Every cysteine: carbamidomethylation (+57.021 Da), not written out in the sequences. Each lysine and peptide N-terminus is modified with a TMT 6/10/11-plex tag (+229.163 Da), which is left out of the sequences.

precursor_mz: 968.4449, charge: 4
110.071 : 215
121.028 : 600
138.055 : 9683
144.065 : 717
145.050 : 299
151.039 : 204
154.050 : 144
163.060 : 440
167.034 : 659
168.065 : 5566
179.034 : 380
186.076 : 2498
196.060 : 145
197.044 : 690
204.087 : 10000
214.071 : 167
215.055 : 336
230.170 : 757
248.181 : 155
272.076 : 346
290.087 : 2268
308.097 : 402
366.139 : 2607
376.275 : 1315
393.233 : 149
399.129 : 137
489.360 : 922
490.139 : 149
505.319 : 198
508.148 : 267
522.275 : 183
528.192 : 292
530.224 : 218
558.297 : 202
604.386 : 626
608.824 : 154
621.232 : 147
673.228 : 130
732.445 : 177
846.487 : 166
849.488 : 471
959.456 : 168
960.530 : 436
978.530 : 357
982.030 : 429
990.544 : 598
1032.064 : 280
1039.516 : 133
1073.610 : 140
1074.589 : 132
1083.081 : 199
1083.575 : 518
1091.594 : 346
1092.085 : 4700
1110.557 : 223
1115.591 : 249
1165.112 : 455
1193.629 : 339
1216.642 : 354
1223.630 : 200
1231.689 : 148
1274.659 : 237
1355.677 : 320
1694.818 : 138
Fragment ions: 138.055 oxonium HexNAc fragment; 144.065 oxonium HexNAc fragment; 168.065 oxonium HexNAc-2H2O; 186.076 oxonium HexNAc-H2O; 204.087 oxonium HexNAc; 230.170 intact tag; 290.087 oxonium NeuGc-H2O; 308.097 oxonium NeuGc; 366.139 oxonium HexHexNAc; 376.275 y1; 393.233 b1; 489.360 y2; 522.275 b2; 528.192 oxonium Hex2HexNAc; 604.386 y3; 732.445 y4; 846.487 y5; 960.530 y6; 990.544 Y0^2; 1073.610 y7; 1092.085 Y1^2; 1193.629 Y2^2; 1231.689 y9; 1274.659 Y3^2; 1355.677 Y4^2
First choice: YENLSAINNQDIK, glycosylated (about 1889 Da of glycan, composition uncertain), taking the precursor as the M+2 isotope peak (confidence 90%)
Neutral mass: 3869.750 Da

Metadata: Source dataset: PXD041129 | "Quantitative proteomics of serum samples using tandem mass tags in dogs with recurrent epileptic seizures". Species sampled: Canis lupus. Enzymatic digestion was performed using trypsin. Measured on Q Exactive.